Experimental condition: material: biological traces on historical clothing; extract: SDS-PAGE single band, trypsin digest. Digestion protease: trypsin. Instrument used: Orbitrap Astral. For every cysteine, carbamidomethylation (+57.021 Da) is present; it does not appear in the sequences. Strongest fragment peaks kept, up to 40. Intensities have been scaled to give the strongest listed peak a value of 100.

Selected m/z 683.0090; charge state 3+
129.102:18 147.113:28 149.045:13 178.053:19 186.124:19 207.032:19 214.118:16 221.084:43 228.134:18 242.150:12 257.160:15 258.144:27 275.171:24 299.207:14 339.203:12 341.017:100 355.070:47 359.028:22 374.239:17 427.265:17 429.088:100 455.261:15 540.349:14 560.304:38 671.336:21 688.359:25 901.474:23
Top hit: GALGGVLGSM(+15.99)GTENVQGEVQK
Probability correct: 90%
Other candidates: none in contention
Formula: C84H143N25O32S
Theoretical neutral mass: 2046.0052 Da
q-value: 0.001
Neutral mass: 2046.005 Da
Residues whose order the peaks leave open: G1-L3, G4-V6, L7-E13, N14-V15, G17-E18
Fragment annotation:
ion	m/z
y1-H2O	129.102
y1	147.113
internal-GGV	214.118
internal-LGG	228.134
b3	242.150
y2-H2O	257.160
y2-NH3	258.144
y2	275.171
y3	374.239
a6	427.265
b6	455.261
y5	560.304
y6-NH3	671.336
y6	688.359
y8	901.474